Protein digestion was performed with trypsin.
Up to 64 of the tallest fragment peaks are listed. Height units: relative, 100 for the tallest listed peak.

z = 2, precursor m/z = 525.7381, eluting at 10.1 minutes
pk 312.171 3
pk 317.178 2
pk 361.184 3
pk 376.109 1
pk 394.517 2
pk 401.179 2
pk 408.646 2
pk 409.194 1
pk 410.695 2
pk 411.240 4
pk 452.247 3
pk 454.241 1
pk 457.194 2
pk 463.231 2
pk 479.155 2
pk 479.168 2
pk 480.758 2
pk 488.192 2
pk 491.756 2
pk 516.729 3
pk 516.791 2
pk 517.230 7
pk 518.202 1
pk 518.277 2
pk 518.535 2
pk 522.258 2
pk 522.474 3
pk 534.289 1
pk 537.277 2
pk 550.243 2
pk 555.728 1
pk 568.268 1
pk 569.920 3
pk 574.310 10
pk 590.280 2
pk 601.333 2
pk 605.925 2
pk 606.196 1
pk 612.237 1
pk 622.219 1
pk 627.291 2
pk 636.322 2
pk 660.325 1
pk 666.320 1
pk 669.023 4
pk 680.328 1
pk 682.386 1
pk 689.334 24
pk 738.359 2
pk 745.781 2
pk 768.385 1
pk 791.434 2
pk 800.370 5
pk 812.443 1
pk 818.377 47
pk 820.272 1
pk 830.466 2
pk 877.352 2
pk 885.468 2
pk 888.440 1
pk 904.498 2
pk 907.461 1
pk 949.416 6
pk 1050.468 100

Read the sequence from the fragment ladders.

Neutral mass 1049.462 Da (precursor m/z 525.7381, 2+).

y series | from C-terminus | start H2O + H+ (19.018):
y ion 411.240: +392.222 = an open gap
y ion 574.310: +163.070 = Y
y ion 689.334: +115.024 = D
y ion 818.377: +129.043 = E
y ion 949.416: +131.039 = M
Subtracting the last y ion from MH+: 101.05 = T

What the steps support is TMEDY(392.222 Da); they leave the rest open.

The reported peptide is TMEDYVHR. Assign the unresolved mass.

392.222 = VHR (calculated 392.228)
Its calculated mass is 1049.460 Da, and the precursor gives 1049.462.

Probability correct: 99%
Fragment annotation: {"401.179": "y6-NH3++", "411.240": "y3+", "516.729": "parent-H2O++", "574.310": "y4+", "622.219": "b5-H2O+", "689.334": "y5+", "800.370": "y6-H2O+", "818.377": "y6+", "949.416": "y7+", "1050.468": "parent+"}